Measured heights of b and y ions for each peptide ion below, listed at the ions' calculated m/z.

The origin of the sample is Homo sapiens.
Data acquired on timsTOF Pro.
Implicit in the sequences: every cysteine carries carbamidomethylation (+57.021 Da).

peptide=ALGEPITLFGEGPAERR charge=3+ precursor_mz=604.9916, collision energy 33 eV
343.191	100	y6²⁺
509.757	89	y9²⁺
566.299	81	y10²⁺
616.823	73	y11²⁺
673.365	35	y12²⁺
685.374	43	y6
721.891	60	y13²⁺
814.923	68	y15²⁺
871.438	40	y8
871.465	57	y16²⁺
1018.506	7	y9

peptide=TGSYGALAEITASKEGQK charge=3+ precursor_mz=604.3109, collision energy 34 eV
461.235	49	y4
466.193	100	b5
545.791	68	y10²⁺
581.309	69	y11²⁺
589.330	51	y5
637.851	83	y12²⁺
650.314	55	b7
676.362	54	y6
701.880	95	y14²⁺
721.352	35	b8
747.400	26	y7
848.447	34	y8
850.394	56	b9
961.531	61	y9
1090.574	40	y10
1161.611	44	y11
1402.754	34	y14

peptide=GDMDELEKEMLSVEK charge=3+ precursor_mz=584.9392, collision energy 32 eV
419.123	30	b4
462.256	67	y4
482.263	6	y8²⁺
575.340	42	y5
603.326	100	y10²⁺
661.250	55	b6
706.380	37	y6
725.361	93	y12²⁺
790.292	55	b7
790.881	77	y13²⁺
835.423	58	y7
963.518	53	y8
1047.430	36	b9
1092.561	28	y9

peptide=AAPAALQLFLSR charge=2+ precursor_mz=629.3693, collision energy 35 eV
240.134	100	b3
522.303	34	y4
635.388	44	y5
763.446	81	y6
876.530	58	y7
947.567	44	y8
1115.657	53	y10

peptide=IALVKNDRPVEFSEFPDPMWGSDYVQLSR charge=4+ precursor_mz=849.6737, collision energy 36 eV
375.235	5	y3
397.281	38	b4
503.294	41	y4
504.303	45	b9²⁺
602.362	45	y5
605.796	41	y10²⁺
691.893	49	b12²⁺
765.425	52	y6
799.930	45	b14²⁺
873.465	40	b15²⁺
880.452	65	y7
967.484	13	y8
979.505	71	b17²⁺
1024.506	32	y9
1028.031	44	b18²⁺
1093.551	100	b19²⁺
1195.044	32	y20²⁺
1210.585	27	y10
1341.626	18	y11
1438.678	5	y12

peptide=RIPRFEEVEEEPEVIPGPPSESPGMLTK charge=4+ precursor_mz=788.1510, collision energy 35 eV
367.245	37	b3
523.763	37	y10²⁺
572.289	83	y11²⁺
578.809	79	b9²⁺
600.800	63	y12²⁺
643.330	38	b10²⁺
646.359	74	y6
649.326	77	y13²⁺
705.869	92	y14²⁺
707.852	73	b11²⁺
820.899	77	b13²⁺
862.434	49	y8
870.434	76	b14²⁺
926.976	100	b15²⁺
928.500	42	b7
949.466	51	y9
997.493	5	y19²⁺
1046.519	31	y10
1143.571	5	y11
1285.654	45	b10
1297.646	13	y13
1329.656	55	b24²⁺
1497.244	5	y27²⁺

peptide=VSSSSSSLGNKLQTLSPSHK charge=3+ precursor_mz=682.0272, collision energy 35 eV
371.204	49	y3
448.204	37	b5
468.257	30	y4
555.289	44	y5
626.854	50	y11²⁺
655.365	52	y12²⁺
711.907	54	y13²⁺
769.420	24	y7
798.939	61	y15²⁺
842.455	11	y16²⁺
897.479	44	y8
929.487	100	y18²⁺
973.003	29	y19²⁺
1010.563	17	y9

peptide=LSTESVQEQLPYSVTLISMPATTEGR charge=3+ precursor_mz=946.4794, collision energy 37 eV
518.246	42	b5
617.314	75	b6
731.368	26	y7
862.409	100	y8
949.441	39	y9
1002.474	45	b9
1047.033	78	y19²⁺
1062.525	71	y10
1115.558	38	b10

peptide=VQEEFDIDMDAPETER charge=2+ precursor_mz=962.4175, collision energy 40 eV
228.134	100	b2
357.177	36	b3
486.219	68	b4
631.305	66	y5
633.288	93	b5
702.342	93	y6
748.315	81	b6
817.369	65	y7
861.399	64	b7
948.409	39	y8
976.426	46	b8
1063.436	69	y9
1176.520	41	y10
1291.547	31	y11